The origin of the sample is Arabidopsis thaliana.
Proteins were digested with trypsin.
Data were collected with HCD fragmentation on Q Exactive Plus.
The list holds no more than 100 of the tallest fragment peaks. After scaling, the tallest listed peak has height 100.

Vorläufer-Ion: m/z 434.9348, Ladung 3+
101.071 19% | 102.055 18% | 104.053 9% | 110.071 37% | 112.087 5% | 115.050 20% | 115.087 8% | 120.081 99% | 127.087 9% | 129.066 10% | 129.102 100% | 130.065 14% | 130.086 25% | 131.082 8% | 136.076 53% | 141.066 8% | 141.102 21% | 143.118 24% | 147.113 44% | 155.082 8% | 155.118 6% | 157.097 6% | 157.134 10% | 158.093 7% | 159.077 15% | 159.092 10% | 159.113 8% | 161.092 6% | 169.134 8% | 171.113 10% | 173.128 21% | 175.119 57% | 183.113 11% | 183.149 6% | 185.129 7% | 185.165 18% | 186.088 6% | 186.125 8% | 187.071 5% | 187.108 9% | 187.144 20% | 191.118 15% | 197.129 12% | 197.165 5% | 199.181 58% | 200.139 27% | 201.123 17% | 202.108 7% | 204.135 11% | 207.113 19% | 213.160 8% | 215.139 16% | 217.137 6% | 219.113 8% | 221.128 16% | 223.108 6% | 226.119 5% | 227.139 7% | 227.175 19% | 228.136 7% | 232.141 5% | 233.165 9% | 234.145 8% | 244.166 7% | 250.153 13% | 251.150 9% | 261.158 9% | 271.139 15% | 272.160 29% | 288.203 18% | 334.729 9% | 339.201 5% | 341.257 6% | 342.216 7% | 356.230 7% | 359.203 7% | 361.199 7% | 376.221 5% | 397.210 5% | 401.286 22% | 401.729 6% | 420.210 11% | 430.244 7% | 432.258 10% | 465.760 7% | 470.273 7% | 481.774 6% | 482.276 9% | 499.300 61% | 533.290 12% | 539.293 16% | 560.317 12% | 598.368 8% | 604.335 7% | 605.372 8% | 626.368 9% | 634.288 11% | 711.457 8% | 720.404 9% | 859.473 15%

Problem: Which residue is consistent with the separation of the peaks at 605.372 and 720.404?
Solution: The step is 115.032; aspartate (D) has residue mass 115.027 and matches it.

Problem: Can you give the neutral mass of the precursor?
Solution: 1301.783 Da, from (m/z − 1.00728) × 3.

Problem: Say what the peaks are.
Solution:
y1 175.119
y2 288.203
y3 401.286
y5 605.372
y6 720.404
y7^2 481.774
b3 341.257
y1-17 158.093
b8-18^2 499.300
imm(R-17) 112.087
imm(F) 120.081

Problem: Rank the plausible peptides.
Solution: KLVK[GG]DGFIIR
P(correct): 85%
Lower-ranked matches: K[GG]LVKDGFIIR [15%]
The doubt is over which residue is modified.

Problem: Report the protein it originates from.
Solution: Large ribosomal subunit protein eL19x (RPL19A, Q9SRX2), residues 43 to 52; the same sequence is also encoded elsewhere (other genes: 5).

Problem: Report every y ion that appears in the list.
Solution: y1, y2, y3, y5, y6 and y7.

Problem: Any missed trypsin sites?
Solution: The missed-cleavage count is 1, with no cut after K1.